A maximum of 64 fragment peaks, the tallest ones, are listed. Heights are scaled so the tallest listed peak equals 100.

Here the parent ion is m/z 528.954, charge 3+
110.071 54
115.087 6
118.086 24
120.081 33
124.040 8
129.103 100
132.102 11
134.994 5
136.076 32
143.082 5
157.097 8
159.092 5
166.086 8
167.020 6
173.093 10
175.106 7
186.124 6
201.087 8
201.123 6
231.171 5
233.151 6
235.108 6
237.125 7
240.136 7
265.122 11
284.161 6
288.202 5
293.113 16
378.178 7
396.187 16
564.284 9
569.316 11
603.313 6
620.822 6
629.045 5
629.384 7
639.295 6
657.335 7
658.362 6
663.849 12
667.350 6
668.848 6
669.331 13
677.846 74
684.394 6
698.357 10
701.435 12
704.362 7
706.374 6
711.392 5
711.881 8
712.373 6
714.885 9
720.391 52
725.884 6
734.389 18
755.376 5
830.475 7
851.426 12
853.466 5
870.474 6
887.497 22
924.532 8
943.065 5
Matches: {"GVRQQEGESRLNLV": 0.99}
Elemental formula: C65H113N23O23
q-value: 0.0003
Protein match: L-lactate dehydrogenase B chain (LDHB, P07195)
Taxon: Homo sapiens
Neutral mass: 1583.840 Da
Interpreted peaks:
118.09 y(1)
129.10 a(2)
157.10 b(2)
231.17 y(2)
564.28 b(10)++
569.32 b(5)
620.82 b(11)++
668.85 b(12)-H2O++
669.33 b(12)-NH3++
677.85 b(12)++
698.36 b(6)
701.44 y(6)
706.37 y(12)-NH3++
714.89 y(12)++
725.88 b(13)-NH3++
734.39 b(13)++
755.38 b(7)
830.48 y(7)
870.47 y(8)-NH3
887.50 y(8)

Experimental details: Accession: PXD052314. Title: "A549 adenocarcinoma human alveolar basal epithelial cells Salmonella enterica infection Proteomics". The study's record names Escherichia coli and Homo sapiens. There was no protease digestion in this experiment. Fragmentation: HCD; instrument: Orbitrap Exploris 480.